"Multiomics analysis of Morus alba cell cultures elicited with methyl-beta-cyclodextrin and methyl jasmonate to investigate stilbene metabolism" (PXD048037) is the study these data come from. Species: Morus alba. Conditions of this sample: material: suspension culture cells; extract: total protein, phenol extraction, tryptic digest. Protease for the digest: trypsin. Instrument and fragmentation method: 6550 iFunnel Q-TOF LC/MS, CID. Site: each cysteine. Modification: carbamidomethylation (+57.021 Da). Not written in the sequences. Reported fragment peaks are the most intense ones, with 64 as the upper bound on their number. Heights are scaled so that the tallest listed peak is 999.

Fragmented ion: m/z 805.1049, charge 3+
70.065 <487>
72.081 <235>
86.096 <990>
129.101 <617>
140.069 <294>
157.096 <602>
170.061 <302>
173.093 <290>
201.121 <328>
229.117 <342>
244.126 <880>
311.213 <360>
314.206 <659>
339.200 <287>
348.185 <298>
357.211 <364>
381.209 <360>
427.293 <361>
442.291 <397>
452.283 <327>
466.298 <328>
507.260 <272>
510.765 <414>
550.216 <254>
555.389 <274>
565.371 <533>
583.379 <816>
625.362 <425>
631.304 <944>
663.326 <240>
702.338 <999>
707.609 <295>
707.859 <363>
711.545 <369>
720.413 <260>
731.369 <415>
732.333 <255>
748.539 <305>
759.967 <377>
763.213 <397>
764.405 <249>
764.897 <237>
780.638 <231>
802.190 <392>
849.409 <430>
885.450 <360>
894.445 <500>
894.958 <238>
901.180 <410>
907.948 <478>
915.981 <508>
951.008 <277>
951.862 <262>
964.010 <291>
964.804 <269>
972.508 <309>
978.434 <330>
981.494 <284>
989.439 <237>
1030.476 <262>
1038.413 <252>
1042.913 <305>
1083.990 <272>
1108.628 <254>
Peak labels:
y7: 702.338
L/I immonium: 86.096
y6: 631.304
b3: 244.126
b6: 583.379
int(SIL): 314.206
a2: 129.101
b2: 157.096
b6-H2O: 565.371
y17++: 915.981
P immonium: 70.065
y8: 849.409
y9++: 510.765
b4: 357.211
int(SILL): 427.293
int(SI): 201.121
b5-H2O: 452.283
y18++: 972.508
y3: 348.185
y18-NH3++: 964.010
b4-H2O: 339.200
a6: 555.389
V immonium: 72.081
Assignment: GVSILLPTDVVIADK(+43.01)FAPDANSK
Match confidence: 0.35
Close rivals: none
Measured neutral mass: 2412.293 Da